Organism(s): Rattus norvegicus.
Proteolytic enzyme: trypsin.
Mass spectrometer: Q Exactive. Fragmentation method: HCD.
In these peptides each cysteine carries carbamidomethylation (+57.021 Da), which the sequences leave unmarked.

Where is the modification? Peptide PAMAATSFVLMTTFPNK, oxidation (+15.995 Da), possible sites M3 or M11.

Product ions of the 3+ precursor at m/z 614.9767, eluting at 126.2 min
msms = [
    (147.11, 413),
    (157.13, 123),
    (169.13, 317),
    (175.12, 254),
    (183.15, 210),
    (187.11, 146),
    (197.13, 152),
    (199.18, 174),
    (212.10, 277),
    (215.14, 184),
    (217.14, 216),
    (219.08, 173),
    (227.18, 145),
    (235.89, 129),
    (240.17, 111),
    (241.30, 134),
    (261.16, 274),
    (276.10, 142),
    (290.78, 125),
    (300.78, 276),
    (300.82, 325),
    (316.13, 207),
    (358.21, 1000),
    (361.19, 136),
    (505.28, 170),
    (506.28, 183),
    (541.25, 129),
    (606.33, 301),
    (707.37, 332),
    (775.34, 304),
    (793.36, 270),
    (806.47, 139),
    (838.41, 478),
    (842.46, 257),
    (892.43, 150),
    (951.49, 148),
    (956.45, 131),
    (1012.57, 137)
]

Take b3 at 316.13, b8 at 793.36 and y7 at 838.41: this evidence fits M3 and not M11. Position of the modification: M3. Written out: PAM[Oxidation]AATSFVLMTTFPNK.

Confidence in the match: 90%
Close rivals: P[Oxidation]AMAATSFVLMTTFPNK - 5%
Fragment ions for the first candidate:
y1	147.11
internal PN	212.10
internal AM[Oxidation]	219.08
y2	261.16
b3	316.13
y3	358.21
y4	505.28
b6-H2O	541.25
y5	606.33
y6	707.37
b8-H2O	775.34
b8	793.36
y7	838.41
b9	892.43
y8	951.49